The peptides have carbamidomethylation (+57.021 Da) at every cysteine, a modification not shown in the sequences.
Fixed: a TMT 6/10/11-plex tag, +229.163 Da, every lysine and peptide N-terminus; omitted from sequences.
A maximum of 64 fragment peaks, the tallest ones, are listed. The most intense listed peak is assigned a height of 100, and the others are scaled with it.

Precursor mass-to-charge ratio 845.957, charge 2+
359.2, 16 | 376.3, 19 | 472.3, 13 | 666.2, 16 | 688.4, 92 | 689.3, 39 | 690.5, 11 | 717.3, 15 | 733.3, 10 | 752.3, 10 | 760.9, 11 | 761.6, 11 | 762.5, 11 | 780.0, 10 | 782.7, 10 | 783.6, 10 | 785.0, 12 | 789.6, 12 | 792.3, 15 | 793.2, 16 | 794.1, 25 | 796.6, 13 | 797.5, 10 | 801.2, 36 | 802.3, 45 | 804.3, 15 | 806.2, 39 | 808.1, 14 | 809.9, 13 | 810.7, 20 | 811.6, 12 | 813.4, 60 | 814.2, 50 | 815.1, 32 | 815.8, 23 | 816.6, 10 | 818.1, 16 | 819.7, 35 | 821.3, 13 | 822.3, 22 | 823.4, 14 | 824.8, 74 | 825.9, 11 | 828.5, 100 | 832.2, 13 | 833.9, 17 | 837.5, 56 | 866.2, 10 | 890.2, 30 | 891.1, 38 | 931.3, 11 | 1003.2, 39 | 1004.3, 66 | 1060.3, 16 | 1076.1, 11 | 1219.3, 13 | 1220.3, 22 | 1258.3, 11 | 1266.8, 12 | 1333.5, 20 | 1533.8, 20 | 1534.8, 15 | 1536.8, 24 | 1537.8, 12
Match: ELCEELPSQK
Certainty: firm, 99%
Modified residues: only the fixed ones
Chemical formula: C67[13C]8H125N15[15N]2O24S
Monoisotopic mass: 1689.9013 Da
Matched intensity: 21%
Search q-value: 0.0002
Protein: Nesprin-2 (SYNE2, Q8WXH0)
Location: 1001-1010
Taxon: Homo sapiens
Residues whose order the peaks leave open: E1-L2, C3-E4, P7-Q9
Ions assigned:
ion	m/z
b1 or y1-NH3	359.2
y1	376.3
b2	472.3
y4	688.4
y4 13C	689.3
a4	733.3
b4	760.9
y5	801.2
b5	890.2
b6	1003.2
y8	1219.3

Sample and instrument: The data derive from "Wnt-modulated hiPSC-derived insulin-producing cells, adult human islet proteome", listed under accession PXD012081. Material from Homo sapiens was analysed. Experimental condition: run type: fraction series; material: hiPSC-derived pancreatic endocrine cells and adult pancreatic islets (mixed in TMT pool); extract: basic pH reversed-phase peptide fraction. For digestion, trypsin was used. Acquired on Orbitrap Fusion with CID. Fragments were measured at unit resolution, so match them within 0.5 m/z.